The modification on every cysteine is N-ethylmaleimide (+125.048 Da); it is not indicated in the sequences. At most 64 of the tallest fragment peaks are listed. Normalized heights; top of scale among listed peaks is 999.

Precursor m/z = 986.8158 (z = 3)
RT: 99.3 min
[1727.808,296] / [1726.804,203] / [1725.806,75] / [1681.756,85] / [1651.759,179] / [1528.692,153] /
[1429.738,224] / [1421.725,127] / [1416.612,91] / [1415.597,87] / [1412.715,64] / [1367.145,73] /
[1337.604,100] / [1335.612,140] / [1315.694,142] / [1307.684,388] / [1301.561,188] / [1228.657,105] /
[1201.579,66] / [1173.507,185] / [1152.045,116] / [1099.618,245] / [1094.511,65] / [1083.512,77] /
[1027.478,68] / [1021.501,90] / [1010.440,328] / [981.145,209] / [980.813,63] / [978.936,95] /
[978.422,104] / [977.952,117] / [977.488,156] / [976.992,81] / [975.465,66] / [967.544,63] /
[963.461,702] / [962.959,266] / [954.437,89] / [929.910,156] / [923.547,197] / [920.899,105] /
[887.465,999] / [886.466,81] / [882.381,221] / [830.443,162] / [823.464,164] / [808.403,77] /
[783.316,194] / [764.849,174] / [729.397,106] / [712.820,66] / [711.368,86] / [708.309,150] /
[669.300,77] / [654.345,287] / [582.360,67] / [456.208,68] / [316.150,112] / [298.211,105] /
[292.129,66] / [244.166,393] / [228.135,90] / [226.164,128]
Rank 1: SVELQVHDADNESLNPNEFLTEK[+8.0142]DAK[+8.0142]
Confidence: 90%
Mods: a heavy SILAC label on K23 and a heavy SILAC label on K26
Molecular formula: C113[13C]12H196N30[15N]4O48
Calculated mass: 2957.4225 Da
Share of listed intensity explained: 22%
Backbone bonds with an ion: 11 of 25
Observed mass: 2957.426 Da
Labelled peaks:
y2+: 226.164
y8+: 967.544
y11+: 1307.684
y11++: 654.345
y12+: 1421.725
y12++: 711.368
y19++: 1083.512
y20++: 1152.045
y21++: 1201.579
b3+: 316.150
b10+: 1094.511
b12+: 1337.604
b12++: 669.300
b13++: 712.820
b15+: 1651.759
b24++: 1367.145
p-H2O+++: 980.813
p-NH3+++: 981.145

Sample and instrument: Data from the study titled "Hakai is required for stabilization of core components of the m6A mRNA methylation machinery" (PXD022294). Organism of origin: Drosophila melanogaster. Sample conditions: strain: S2R+; material: cells; silac mix: Hakai knockdown (heavy) vs lacZ control knockdown (light), forward. The sample was digested using trypsin. Spectra were acquired by HCD fragmentation; the instrument was Q Exactive Plus.